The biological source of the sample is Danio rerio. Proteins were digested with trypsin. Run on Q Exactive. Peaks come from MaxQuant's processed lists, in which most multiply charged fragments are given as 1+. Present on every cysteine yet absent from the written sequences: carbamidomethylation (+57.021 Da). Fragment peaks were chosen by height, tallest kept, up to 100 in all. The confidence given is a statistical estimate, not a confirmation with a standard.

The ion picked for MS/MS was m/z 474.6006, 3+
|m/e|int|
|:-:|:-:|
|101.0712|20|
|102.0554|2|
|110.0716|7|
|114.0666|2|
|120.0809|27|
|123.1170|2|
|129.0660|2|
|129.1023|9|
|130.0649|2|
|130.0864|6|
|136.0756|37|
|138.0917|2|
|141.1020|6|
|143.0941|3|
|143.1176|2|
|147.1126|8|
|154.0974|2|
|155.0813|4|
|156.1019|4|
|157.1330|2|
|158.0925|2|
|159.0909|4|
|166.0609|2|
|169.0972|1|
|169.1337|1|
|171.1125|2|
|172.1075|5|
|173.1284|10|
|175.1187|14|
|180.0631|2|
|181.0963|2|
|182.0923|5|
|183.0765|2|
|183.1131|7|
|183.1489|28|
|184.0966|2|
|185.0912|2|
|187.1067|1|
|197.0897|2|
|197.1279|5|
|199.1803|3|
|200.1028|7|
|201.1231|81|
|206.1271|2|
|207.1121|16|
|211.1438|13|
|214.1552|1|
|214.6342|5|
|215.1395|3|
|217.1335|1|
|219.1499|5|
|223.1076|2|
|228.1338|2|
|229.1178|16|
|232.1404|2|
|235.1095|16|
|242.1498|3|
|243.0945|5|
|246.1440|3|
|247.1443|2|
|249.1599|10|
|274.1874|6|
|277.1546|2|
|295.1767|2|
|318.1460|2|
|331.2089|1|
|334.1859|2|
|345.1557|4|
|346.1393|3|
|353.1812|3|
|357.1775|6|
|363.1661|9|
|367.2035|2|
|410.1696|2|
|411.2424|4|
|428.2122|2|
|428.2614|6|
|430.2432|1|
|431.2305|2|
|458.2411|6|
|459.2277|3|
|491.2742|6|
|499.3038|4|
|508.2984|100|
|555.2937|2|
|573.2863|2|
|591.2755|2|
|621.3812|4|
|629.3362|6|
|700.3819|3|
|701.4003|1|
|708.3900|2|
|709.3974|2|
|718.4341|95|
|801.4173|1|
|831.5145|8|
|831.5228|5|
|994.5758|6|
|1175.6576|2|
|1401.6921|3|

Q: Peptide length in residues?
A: A total of 12 residues.

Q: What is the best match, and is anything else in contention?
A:
* DLQAYLPIPHVR, 99%

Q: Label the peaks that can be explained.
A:
| m/z | ion |
|---|---|
| 175.1187 | y1 +R |
| 274.1874 | y2 +V |
| 411.2424 | y3 +H |
| 206.1271 | y3²⁺ |
| 508.2984 | y4 +P |
| 621.3812 | y5 +I |
| 718.4341 | y6 +P |
| 831.5228 | y7 +L |
| 994.5758 | y8 +Y |
| 229.1178 | b2 +DL |
| 357.1775 | b3 +Q |
| 428.2122 | b4 +A |
| 591.2755 | b5 +Y |
| 801.4173 | b7 +LP |
| 158.0925 | y1-NH3 |
| 491.2742 | y4-NH3 |
| 701.4003 | y6-NH3 |
| 201.1231 | a2 |
| 172.1075 | int. QA-CO |
| 183.1489 | int. LP-CO |
| 200.1028 | int. QA |
| 207.1121 | int. AY-CO |
| 211.1438 | int. LP |
| 214.1552 | int. LQ-CO |
| 235.1095 | int. AY |
| 242.1498 | int. LQ |
| 249.1599 | int. YL-CO |
| 277.1546 | int. YL |
| 334.1859 | int. PHV |
| 363.1661 | int. QAY |
| 101.0712 | immonium Q |
| 110.0716 | immonium H |
| 136.0756 | immonium Y |

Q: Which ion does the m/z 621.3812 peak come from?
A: The identity of the m/z 621.3812 peak is y5: the last 5 residues (IPHVR), charge 1+.

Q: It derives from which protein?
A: Inner nuclear membrane protein Man1 (lemd3, Q5TZH9), residues 618 to 629.

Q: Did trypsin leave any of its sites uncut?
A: Missed sites: 0.